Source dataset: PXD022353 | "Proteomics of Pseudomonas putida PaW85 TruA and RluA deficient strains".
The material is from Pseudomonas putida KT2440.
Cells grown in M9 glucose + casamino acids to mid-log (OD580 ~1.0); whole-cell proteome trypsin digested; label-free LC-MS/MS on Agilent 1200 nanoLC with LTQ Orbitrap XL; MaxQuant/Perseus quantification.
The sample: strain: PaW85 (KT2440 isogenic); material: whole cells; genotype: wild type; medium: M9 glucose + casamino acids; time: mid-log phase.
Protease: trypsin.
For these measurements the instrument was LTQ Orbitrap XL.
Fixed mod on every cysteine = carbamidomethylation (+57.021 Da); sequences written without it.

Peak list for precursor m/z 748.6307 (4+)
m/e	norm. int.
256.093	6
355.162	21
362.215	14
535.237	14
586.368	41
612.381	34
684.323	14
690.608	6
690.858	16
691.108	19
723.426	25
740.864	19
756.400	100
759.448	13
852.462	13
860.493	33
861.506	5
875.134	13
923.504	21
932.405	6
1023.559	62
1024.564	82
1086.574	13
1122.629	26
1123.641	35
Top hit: MTHCFALAHLQGIPGSLAYAEHGVAALR
Chance of being right: 90%
Other candidates: none
Formula: C133H207N39O36S2; Calculated mass: 2990.5007 Da; Intensity explained: 53%; Cleavages seen: 11 of 27; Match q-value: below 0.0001; From protein: Aldose-ketose isomerase (yihS, Q88P39); Protein's organism: Pseudomonas putida; Observed mass: 2990.494 Da; Residues whose order the peaks leave open: M1-T2, H3-A6, L7-A8, L10-G12, P14-A18, G23-R28
Assignments: 362.215 (y7^2), 535.237 (b9^2), 586.368 (y6), 684.323 (b12^2), 690.608 (y26^4), 690.858 (y26^4 13C), 691.108 (y26^4 13C2), 723.426 (y7), 740.864 (b13^2), 756.400 (y15^2), 852.462 (y8), 923.504 (y9), 932.405 (b8), 1086.574 (y10), 1122.629 (y22^2)
Likely co-fragmented peptide: GESVVYTFPLGIGR, charge 2, m/z 747.90; its peaks: 612.381 (y6), 759.448 (y7), 860.493 (y8), 1023.559 (y9)